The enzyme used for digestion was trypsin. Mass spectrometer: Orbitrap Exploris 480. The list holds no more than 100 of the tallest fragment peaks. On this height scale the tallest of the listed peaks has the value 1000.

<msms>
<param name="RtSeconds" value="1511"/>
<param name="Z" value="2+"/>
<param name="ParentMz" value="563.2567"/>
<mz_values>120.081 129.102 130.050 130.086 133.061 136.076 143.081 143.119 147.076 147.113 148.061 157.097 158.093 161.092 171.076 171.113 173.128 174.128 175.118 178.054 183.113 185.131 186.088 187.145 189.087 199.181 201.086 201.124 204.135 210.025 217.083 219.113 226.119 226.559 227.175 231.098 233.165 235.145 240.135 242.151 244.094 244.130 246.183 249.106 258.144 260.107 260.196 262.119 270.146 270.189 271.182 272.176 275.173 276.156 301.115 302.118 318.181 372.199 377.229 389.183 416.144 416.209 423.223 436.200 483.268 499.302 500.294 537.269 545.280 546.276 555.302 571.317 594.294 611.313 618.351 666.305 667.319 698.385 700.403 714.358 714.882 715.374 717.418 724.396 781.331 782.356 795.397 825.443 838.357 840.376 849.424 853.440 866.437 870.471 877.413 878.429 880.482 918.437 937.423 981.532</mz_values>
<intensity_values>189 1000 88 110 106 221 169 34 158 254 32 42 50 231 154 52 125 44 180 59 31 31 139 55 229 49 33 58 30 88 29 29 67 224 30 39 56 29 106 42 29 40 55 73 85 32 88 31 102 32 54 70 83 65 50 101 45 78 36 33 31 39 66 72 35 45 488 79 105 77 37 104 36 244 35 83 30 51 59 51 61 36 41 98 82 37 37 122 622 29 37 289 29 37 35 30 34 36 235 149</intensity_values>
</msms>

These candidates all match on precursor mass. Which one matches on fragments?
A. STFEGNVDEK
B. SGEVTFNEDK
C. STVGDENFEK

STVGDENFEK (C). b and y ions that find a matching peak: 4 for A, 1 for B and 9 for C.

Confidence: 0.99
Peak labels: Imm-F = 120.081; y1-18 = 129.102; y1-17 = 130.086; y1 = 147.113; a2 = 161.092; b2-18 = 171.076; b2 = 189.087; y2-18 = 258.144; b3-18 = 270.146; y2 = 276.156; internal GDEN = 416.144; y3 = 423.223; y4 = 537.269; y5 = 666.305; y6 = 781.331; y7 = 838.357; y8 = 937.423